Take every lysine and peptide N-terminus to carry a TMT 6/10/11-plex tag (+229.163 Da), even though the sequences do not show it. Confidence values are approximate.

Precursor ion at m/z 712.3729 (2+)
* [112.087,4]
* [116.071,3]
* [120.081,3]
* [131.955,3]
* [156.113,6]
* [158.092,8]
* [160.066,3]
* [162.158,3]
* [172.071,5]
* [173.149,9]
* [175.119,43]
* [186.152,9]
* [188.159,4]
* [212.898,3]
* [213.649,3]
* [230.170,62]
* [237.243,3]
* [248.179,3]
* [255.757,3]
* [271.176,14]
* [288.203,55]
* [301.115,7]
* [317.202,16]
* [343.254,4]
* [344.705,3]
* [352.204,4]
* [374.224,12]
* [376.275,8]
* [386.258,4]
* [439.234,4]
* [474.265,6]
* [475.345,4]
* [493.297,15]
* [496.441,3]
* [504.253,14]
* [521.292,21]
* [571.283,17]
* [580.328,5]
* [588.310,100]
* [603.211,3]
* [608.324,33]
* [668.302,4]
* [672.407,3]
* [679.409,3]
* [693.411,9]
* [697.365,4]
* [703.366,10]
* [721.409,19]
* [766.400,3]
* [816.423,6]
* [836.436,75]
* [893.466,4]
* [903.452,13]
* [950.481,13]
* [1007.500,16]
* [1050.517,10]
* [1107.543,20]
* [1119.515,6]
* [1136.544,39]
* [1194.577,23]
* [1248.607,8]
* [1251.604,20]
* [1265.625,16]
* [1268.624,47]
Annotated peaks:
175.119,y1
288.203,y2
474.265,y4
588.310,y5
816.423,y7
903.452,y8
1050.517,y9
1107.543,y10
317.202,b1
374.224,b2
521.292,b3
608.324,b4
721.409,b5
836.436,b6
950.481,b7
1007.500,b8
1136.544,b9
158.092,y1-NH3
271.176,y2-NH3
571.283,y5-NH3
1119.515,b9-NH3
493.297,a3
580.328,a4
693.411,a5
703.366,p-H2O++
172.071,internal-NG
301.115,internal-NGE
112.087,R-NH3 immonium
120.081,F immonium
230.170,whole tag
Match: SGFSLDNGELR
P(correct): 99%
Modifications: only the fixed ones
Molecular formula: C58[13C]4H99N16[15N]O21
Calculated mass: 1422.7306 Da
Precursor mass error: +0.5 ppm
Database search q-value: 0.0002
Source protein: NSFL1 cofactor p47 (NSFL1C, A0A8C0T4Z7)
Taxon: Canis lupus
Precursor neutral mass: 1422.731 Da

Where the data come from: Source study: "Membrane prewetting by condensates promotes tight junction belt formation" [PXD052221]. The sample comes from Canis lupus familiaris. Experimental condition: strain: MDCK-II. Proteins were digested with trypsin. The measurements were made on Orbitrap Fusion Lumos.